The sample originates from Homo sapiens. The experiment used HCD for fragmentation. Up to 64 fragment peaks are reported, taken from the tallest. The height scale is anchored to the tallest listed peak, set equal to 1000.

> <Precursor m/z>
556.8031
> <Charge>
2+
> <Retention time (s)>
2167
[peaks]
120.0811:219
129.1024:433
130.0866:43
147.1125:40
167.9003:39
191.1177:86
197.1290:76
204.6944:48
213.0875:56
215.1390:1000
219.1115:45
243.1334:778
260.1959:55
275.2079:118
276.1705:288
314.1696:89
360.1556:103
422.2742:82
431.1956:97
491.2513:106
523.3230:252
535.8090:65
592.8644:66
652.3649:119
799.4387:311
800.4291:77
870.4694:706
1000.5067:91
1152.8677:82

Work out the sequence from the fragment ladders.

Precursor m/z 556.8031 at 2+ works out to 1111.592 Da neutral mass.

In the y series, reading runs from the C-terminus and begins at water plus a proton (19.018):
y1 147.1125: +128.0947 = K
y2 275.2079: +128.0954 = K
y3 422.2742: +147.0663 = F
y4 523.3230: +101.0488 = T
y5 652.3649: +129.0419 = E
y6 799.4387: +147.0738 = F
y7 870.4694: +71.0307 = A
Last y ion to whole peptide (MH+): 242.13 = maybe E + L/I, or K + N; order not shown

For the b series, read from the N-terminus and start from a proton (1.007):
b2 243.1334: +242.1261 = maybe E + L/I, or K + N; order not shown
b3 314.1696: +71.0362 = A

Reading, N- to C-terminus: <242.1261>AFETFKK (unresolved stretches are given as masses).

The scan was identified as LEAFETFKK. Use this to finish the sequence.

LE accounts for the 242.1261 gap (calc. 242.127).
The whole peptide comes to 1111.591 Da, against 1111.592 measured.

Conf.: high, 99%
Fragment matches: imm(F) (120.0811); y1-18 (129.1024); y1-17 (130.0866); y1 (147.1125); AF-28 internal (191.1177); a2 (215.1390); AF internal (219.1115); b2 (243.1334); y2 (275.2079); FK internal (276.1705); b3 (314.1696); y3 (422.2742); y8-18^2 (491.2513); y4 (523.3230); y5 (652.3649); y6 (799.4387); y7 (870.4694)